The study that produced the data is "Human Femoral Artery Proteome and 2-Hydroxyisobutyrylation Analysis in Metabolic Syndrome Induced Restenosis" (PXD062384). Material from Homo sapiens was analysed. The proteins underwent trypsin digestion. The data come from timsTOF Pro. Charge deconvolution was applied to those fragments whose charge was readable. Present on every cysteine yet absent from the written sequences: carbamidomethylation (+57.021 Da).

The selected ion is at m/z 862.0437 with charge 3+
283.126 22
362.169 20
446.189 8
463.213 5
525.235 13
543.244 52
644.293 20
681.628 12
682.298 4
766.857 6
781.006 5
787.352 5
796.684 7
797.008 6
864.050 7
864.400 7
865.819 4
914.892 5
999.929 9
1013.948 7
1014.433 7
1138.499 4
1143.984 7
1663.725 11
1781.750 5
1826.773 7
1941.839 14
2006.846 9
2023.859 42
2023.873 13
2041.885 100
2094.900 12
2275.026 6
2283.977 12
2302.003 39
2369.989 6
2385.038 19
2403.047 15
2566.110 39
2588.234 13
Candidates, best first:
  QIHMVHKPDDDTDMYNTPYTY, 90%
Chemical formula: C113H162N28O38S2
Calculated monoisotopic mass: 2583.1046 Da
Bonds covered: 8 of 20
Protein: Sorbin and SH3 domain-containing protein 2 (SORBS2, O94875)
Position in protein: 104-124
Cleavage: one end was not made by the enzyme
What each peak is: y2 at 283.126 | y3 at 446.189 | y4 at 543.244 | y5 at 644.293 | b13(2+) at 766.857 | b14 at 1663.725 | b15 at 1826.773 | b17 at 2041.885 | b19 at 2302.003 | b20 at 2403.047 | y4-H2O at 525.235 | b17-H2O at 2023.859 | b19-H2O at 2283.977 | b20-H2O at 2385.038 | internal-TPY at 362.169